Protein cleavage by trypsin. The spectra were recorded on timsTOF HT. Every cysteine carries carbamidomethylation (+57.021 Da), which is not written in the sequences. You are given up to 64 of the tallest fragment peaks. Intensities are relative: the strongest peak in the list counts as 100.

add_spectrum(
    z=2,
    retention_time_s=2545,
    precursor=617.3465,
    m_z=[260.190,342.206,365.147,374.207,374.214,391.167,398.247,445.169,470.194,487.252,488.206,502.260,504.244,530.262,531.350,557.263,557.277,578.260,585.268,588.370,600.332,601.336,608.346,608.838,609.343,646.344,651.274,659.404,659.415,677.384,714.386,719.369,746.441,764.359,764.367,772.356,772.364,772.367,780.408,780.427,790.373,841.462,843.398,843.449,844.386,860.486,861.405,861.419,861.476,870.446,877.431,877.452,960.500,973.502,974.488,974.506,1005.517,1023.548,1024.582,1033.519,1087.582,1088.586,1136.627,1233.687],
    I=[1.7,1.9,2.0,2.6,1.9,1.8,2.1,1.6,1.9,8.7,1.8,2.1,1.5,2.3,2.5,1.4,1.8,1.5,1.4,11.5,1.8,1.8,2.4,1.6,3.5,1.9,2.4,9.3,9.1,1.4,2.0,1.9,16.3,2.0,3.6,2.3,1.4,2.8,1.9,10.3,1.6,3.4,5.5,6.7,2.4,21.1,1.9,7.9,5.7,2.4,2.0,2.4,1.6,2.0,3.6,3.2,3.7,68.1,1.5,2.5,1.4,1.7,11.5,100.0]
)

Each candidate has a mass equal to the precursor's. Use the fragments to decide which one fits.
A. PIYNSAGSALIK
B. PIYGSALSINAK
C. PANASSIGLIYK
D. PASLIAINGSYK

PIYNSAGSALIK, option A. Matches (b and y ions) = 12 for A, 5 for B, 2 for C and 2 for D.

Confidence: 99%
Fragment matches:
365.147,internal-YNS
374.207,b3
531.350,y5
557.277,b5-18
588.370,y6
608.346,precursor-18^2+
608.838,precursor-17^2+
659.404,y7
746.441,y8
772.364,b8-18
790.373,b8
843.398,b9-18
843.449,y9-17
844.386,b9-17
860.486,y9
861.405,b9
974.488,b10
1023.548,y10
1087.582,b11
1088.586,b11 M+1
1136.627,y11
1233.687,precursor